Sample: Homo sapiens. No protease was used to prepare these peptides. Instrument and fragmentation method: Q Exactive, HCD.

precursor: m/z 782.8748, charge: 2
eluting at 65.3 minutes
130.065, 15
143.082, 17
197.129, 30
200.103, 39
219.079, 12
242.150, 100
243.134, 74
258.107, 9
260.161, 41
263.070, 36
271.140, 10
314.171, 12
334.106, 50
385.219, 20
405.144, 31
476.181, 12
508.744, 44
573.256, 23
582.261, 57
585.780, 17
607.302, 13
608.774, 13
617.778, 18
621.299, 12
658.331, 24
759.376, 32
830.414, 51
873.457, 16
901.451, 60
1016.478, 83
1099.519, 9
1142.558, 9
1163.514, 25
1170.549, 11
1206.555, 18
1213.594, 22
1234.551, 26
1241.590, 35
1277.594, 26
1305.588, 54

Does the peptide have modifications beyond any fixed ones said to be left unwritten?
Yes. To report: oxidation on M10.

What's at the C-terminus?
The residue is leucine or isoleucine (L/I).

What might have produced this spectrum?
DLRSWTAADM(+15.99)AAQI, 99%

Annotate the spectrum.
- 260.161: y2+
- 385.219: b3+
- 658.331: b5+
- 759.376: b6+
- 830.414: b7+
- 901.451: b8+
- 1016.478: b9+
- 508.744: b9++
- 1163.514: b10+
- 582.261: b10++
- 1234.551: b11+
- 617.778: b11++
- 1305.588: b12+
- 242.150: y2-H2O+
- 243.134: y2-NH3+
- 314.171: y3-NH3+
- 1099.519: b10-CH4SO+
- 573.256: b10-H2O++
- 1170.549: b11-CH4SO+
- 608.774: b11-H2O++
- 1241.590: b12-CH4SO+
- 873.457: a8+
- 1206.555: a11+
- 1277.594: a12+
- 143.082: int. AA
- 200.103: int. AQ
- 219.079: int. M(+15.99)A
- 258.107: int. AAD
- 263.070: int. DM(+15.99)
- 271.140: int. AAQ
- 334.106: int. ADM(+15.99)
- 405.144: int. AADM(+15.99)

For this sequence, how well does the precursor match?
The computed m/z is 782.8748; the error is therefore -0.1 ppm.